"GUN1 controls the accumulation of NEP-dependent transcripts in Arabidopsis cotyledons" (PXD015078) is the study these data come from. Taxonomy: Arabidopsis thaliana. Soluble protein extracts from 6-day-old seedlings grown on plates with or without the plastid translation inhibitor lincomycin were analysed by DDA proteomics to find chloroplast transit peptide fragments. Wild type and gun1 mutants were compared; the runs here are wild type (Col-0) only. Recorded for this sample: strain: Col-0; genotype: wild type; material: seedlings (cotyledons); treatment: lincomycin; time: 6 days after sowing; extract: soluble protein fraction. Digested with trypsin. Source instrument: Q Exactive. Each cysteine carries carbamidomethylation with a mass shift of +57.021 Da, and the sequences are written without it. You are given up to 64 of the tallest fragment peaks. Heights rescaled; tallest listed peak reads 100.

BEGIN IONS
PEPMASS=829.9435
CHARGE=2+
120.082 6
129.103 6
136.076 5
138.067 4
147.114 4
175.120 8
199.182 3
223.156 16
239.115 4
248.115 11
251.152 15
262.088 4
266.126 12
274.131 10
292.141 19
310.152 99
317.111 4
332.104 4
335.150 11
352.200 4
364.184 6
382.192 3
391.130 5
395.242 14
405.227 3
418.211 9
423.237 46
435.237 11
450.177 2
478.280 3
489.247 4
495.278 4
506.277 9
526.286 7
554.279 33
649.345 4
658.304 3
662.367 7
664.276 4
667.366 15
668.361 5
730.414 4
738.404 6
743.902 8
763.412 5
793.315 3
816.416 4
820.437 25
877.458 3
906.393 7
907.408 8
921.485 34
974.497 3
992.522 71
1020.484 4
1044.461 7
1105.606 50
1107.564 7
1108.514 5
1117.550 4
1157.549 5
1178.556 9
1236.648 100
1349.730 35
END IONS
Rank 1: ATHIMIATGTGVAPYR
Certainty: 99%
PTMs: none
Formula: C73H119N21O21S
Calculated monoisotopic mass: 1657.8610 Da
Matched intensity: 78%
Precursor neutral mass: 1657.872 Da
Residues whose order the peaks leave open: A1-T2, G11-V12, P14-Y15
Peak annotations: 136.076: immonium Y | 175.120: y(1) | 223.156: internal-HI-CO | 239.115: internal-TH | 251.152: internal-HI | 292.141: b(3)-H2O | 310.152: b(3) | 352.200: internal-THI | 382.192: internal-HIM | 395.242: a(4) | 405.227: b(4)-H2O | 418.211: y(3)-NH3 | 423.237: b(4) | 435.237: y(3) | 489.247: y(4)-NH3 | 495.278: internal-HIMI | 506.277: y(4) | 526.286: a(5) | 554.279: b(5) | 662.367: y(6) | 667.366: b(6) | 738.404: b(7) | 743.902: y(14) 2+ | 763.412: y(7) | 820.437: y(8) | 921.485: y(9) | 992.522: y(10) | 1105.606: y(11) | 1236.648: y(12) | 1349.730: y(13)